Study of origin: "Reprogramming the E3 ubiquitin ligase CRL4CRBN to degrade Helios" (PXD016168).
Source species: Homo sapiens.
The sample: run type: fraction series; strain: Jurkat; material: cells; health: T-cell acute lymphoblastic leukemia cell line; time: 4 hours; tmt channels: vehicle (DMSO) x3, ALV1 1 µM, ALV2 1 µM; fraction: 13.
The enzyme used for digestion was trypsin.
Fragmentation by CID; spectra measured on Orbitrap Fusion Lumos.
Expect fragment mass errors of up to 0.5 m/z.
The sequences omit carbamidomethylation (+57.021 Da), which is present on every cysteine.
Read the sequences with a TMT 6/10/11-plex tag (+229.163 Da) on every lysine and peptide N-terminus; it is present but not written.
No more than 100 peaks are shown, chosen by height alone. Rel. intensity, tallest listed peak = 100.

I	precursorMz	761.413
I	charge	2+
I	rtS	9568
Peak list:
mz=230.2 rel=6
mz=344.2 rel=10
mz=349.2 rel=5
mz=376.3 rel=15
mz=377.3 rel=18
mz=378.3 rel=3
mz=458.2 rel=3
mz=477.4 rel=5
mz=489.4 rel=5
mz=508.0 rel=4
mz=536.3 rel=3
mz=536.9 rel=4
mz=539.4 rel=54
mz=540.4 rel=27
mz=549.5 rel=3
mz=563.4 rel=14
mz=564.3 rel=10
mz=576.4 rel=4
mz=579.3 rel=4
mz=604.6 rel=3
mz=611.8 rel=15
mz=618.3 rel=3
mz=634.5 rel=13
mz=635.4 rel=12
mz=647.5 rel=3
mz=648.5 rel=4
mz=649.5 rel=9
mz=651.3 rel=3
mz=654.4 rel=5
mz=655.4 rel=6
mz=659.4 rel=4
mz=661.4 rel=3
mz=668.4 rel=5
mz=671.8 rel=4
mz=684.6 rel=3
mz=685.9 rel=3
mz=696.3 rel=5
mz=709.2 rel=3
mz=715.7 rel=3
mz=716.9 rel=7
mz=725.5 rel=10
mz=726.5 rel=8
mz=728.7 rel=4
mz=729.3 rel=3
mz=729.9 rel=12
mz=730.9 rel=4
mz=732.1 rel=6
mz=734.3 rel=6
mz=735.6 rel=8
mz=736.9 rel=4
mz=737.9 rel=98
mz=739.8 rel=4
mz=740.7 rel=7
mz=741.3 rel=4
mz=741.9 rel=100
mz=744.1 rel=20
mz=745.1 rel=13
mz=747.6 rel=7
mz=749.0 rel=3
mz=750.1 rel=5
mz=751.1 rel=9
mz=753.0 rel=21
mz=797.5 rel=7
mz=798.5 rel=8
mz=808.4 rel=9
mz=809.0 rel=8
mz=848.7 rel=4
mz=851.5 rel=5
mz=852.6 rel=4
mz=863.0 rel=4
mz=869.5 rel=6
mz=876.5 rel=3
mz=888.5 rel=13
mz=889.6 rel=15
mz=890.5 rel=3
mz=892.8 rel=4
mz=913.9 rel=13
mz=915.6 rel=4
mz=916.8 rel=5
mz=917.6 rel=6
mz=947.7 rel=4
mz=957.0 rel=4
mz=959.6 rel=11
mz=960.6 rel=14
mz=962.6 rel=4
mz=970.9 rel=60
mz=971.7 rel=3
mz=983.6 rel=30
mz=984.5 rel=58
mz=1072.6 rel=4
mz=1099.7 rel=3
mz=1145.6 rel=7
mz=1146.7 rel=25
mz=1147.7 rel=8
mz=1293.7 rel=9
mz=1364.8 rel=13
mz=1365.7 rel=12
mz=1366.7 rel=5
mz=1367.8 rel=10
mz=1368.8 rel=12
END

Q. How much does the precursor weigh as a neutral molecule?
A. The calculation (m/z − 1.00728) × 2 returns 1520.811 Da.

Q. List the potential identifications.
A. FWAYADYK
Confidence: 0.99

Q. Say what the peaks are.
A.
mz,ion
376.3,y1
539.4,y2
654.4,y3
725.5,y4
888.5,y5
959.6,y6
1145.6,y7
377.3,b1
563.4,b2
634.5,b3
797.5,b4
983.6,b6
1146.7,b7
349.2,a1
378.3,b1 M+1
1147.7,b7 M+1

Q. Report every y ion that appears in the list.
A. y1, y2, y3, y4, y5, y6 and y7.